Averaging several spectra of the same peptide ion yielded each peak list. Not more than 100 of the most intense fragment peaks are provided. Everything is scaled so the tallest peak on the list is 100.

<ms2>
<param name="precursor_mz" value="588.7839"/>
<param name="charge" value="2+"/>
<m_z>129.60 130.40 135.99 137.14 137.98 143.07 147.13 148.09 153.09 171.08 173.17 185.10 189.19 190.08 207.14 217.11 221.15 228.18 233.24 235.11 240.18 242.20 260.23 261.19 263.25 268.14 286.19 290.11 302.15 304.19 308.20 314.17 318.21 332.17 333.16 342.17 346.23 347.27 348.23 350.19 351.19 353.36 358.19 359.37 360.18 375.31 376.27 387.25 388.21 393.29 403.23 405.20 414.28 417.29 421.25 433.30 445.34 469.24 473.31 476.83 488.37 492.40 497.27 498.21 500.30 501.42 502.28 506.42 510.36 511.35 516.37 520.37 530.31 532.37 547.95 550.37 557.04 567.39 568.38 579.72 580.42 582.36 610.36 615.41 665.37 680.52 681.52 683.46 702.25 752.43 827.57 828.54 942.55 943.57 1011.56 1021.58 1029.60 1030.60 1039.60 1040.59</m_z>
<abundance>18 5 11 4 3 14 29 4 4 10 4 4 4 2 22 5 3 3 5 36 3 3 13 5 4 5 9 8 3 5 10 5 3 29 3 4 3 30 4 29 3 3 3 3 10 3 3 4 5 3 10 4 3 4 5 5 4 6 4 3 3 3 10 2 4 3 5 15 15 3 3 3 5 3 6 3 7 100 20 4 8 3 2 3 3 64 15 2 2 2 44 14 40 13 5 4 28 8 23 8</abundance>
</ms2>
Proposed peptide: M(ox)SDFLGYSIK
Match confidence: high
Modifications: oxidation on M1
Calculated monoisotopic mass: 1175.5533 Da
Share of listed intensity explained: 63%
Backbone bonds with an ion: 9 of 9
Order not fixed by the main ion series: none
Ion assignments:
135.99 → imm(Y)
147.13 → y(1)
207.14 → a(2)
217.11 → b(2)-H2O
235.11 → b(2)
242.20 → y(2)-H2O
260.23 → y(2)
332.17 → b(3)-H2O
347.27 → y(3)
350.19 → b(3)
351.19 → b(3) 13C
469.24 → a(4)
497.27 → b(4)
498.21 → b(4) 13C
506.42 → y(9)-H2O++
510.36 → y(4)
511.35 → y(4) 13C
550.37 → y(5)-NH3
567.39 → y(5)
568.38 → y(5) 13C
582.36 → a(5)
610.36 → b(5)
680.52 → y(6)
681.52 → y(6) 13C
827.57 → y(7)
828.54 → y(7) 13C
942.55 → y(8)
943.57 → y(8) 13C
1011.56 → y(9)-H2O
1029.60 → y(9)

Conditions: The analysed material came from Zea mays. Tandem mass spectra were obtained by HCD. Expect fragment mass errors of up to 0.5 m/z.